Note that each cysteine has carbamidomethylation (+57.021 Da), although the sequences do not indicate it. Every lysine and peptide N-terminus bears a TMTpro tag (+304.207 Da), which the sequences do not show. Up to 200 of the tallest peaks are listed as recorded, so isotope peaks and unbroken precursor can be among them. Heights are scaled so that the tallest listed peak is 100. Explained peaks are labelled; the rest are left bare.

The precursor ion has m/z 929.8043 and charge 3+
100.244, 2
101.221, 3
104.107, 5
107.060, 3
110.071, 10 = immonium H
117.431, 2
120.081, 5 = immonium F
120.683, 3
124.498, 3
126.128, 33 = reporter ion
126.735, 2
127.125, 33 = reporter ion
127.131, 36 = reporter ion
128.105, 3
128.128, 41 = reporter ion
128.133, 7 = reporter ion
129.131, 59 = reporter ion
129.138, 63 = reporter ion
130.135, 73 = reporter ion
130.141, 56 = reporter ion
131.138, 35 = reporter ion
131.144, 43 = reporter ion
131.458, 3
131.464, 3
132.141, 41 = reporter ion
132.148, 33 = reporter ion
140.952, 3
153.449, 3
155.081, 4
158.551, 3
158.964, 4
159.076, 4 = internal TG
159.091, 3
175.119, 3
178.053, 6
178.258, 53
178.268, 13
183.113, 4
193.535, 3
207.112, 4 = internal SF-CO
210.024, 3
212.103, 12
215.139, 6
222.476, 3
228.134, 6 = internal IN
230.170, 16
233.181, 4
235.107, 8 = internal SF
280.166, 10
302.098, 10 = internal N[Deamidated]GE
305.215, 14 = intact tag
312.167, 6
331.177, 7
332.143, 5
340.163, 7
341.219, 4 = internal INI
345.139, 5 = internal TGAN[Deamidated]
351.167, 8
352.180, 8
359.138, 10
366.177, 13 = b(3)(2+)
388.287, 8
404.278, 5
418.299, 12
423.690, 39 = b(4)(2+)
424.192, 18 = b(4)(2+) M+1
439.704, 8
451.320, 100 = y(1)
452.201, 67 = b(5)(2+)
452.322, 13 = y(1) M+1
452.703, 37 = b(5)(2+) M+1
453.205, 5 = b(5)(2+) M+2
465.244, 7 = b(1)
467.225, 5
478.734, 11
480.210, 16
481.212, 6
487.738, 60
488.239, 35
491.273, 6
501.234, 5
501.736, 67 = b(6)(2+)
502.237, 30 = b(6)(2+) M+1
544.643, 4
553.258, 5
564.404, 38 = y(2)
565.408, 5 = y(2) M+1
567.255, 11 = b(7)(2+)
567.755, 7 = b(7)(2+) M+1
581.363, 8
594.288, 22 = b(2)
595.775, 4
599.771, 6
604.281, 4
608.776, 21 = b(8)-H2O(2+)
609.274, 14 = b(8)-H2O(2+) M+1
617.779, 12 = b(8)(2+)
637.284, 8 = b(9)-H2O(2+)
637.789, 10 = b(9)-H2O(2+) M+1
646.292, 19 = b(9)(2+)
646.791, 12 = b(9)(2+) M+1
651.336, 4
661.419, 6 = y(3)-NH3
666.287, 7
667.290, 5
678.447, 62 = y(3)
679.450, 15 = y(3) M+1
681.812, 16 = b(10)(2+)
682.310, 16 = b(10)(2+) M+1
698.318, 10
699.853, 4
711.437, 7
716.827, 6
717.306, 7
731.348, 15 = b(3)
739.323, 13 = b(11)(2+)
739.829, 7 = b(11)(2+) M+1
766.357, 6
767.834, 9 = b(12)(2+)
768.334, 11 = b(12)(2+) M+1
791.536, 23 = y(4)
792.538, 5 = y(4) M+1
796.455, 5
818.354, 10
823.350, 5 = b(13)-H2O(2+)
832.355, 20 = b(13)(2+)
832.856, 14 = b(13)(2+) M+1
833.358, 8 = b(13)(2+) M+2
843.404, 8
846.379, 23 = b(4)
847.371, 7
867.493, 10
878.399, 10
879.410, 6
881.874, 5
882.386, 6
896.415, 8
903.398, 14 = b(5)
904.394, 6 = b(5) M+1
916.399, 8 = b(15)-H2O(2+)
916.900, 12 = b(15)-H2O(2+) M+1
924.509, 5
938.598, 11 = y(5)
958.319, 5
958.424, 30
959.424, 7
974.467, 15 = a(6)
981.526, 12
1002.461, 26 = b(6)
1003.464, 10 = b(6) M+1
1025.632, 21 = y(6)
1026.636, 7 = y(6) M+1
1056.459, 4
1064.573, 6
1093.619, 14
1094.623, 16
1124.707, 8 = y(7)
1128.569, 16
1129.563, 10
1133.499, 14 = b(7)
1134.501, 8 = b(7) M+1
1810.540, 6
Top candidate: CEHDGVMTGAN[Deamidated]GEVSFINIK
ID confidence: 99%
Elemental formula: C107[13C]14H193N27[15N]4O39S2
Calculated mass: 2786.3864 Da
Bond coverage: 19 of 19
From protein: Eukaryotic translation initiation factor 3 subunit D (Eif3d, O70194)
Neutral mass: 2786.391 Da
Order not shown by the fragments: none

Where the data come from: Origin (species): Mus musculus. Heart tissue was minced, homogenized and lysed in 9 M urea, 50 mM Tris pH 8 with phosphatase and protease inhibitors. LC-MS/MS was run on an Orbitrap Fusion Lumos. The proteins were cleaved with trypsin. Acquired on Orbitrap Fusion Lumos with HCD.